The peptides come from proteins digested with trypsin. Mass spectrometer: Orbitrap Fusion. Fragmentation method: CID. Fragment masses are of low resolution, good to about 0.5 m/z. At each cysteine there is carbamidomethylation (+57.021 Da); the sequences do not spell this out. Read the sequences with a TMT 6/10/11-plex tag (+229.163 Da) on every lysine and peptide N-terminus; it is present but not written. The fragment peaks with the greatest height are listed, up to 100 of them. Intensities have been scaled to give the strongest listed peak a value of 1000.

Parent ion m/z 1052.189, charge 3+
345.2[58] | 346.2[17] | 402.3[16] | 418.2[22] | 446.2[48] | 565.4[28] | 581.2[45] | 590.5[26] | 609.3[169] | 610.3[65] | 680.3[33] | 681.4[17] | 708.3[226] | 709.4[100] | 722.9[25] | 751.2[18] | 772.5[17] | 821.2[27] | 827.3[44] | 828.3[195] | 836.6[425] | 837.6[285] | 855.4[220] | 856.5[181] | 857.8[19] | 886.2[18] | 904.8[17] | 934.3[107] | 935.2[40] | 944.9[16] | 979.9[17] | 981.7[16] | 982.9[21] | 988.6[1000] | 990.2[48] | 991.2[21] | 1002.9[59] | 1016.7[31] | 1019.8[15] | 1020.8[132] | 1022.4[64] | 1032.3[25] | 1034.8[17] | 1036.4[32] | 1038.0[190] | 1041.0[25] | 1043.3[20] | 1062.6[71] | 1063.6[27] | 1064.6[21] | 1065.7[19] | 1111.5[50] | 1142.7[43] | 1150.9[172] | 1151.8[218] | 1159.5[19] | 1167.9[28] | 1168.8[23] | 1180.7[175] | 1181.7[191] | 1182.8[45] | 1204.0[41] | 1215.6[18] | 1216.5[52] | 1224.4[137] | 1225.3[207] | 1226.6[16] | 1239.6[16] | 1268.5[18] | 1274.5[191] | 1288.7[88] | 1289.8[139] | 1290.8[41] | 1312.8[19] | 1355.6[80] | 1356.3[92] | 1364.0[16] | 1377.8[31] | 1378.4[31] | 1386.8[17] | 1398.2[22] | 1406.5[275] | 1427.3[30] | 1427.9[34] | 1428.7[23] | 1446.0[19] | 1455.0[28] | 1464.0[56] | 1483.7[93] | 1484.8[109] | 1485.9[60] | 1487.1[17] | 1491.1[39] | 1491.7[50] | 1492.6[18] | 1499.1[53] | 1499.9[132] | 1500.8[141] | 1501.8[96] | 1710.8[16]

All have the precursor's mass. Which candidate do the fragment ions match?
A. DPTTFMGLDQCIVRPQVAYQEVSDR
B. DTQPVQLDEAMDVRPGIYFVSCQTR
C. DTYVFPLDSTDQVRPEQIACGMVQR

Candidate C.

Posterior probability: 0.99
Annotated peaks: b1 = 345.2, a2 = 418.2, b2 = 446.2, a3 = 581.2, b3 = 609.3, b3 13C = 610.3, a4 = 680.3, b4 = 708.3, b4 13C = 709.4, y12++ = 722.9, y7 = 821.2, y14++ = 836.6, b5 = 855.4, y8 or b14++ = 934.3, b16-H2O++ = 1038.0, y9 = 1062.6, y9 13C = 1063.6, y20++ = 1150.9, b18++ = 1167.9, b8 = 1180.7, y21++ = 1224.4, b20-H2O++ or b20-NH3++ = 1274.5, y11 = 1288.7, b11 = 1483.7, b13 = 1710.8